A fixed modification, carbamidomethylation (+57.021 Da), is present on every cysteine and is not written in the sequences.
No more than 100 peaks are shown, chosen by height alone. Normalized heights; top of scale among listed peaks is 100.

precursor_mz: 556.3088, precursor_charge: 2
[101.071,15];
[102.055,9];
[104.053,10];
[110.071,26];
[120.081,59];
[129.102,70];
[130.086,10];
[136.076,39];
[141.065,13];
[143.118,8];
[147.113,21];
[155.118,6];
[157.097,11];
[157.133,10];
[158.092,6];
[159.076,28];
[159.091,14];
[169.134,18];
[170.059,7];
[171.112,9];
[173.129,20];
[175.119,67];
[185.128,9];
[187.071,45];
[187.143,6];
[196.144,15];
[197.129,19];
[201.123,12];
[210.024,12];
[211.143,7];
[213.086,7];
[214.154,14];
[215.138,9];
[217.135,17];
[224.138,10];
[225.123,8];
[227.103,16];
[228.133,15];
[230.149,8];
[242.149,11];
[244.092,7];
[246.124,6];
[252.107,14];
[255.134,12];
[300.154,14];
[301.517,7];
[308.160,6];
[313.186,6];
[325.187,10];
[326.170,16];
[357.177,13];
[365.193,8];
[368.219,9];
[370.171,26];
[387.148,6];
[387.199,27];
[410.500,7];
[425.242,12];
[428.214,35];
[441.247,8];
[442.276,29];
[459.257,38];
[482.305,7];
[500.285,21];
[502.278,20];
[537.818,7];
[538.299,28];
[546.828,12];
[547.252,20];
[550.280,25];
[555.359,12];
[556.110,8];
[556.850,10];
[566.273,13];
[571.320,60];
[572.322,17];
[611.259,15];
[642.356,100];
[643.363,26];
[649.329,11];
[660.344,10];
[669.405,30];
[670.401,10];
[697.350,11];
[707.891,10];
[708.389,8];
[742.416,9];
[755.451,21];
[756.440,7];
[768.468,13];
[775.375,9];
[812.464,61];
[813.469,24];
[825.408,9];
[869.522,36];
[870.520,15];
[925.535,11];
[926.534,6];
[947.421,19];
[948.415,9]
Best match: GELGLAALPDR
Chance of being right: 99%
Modified residues: none; Chemical formula: C48H82N14O16; Monoisotopic mass: 1110.6033 Da; Mass error: -0.2 ppm; Cleavages seen: 8 of 10; Order not fixed by the main ion series: G1-E2, P9-D10
Peak annotations: 102.06 (imm. E); 158.09 (y1-NH3); 159.08 (a2); 175.12 (y1); 187.07 (b2); 242.15 (int GLA); 300.15 (b3); 313.19 (int GLAA); 326.17 (int LPD); 357.18 (b4); 370.17 (y3-NH3); 387.20 (y3); 500.29 (y4); 571.32 (y5); 572.32 (y5+i); 642.36 (y6); 643.36 (y6+i); 812.46 (y8); 813.47 (y8+i)

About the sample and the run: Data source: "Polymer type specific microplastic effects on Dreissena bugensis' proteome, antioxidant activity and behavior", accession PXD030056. Sample: Dreissena rostriformis bugensis. The sample: material: digestive gland. The proteins had been digested by trypsin. The instrument in this experiment was Q Exactive HF-X.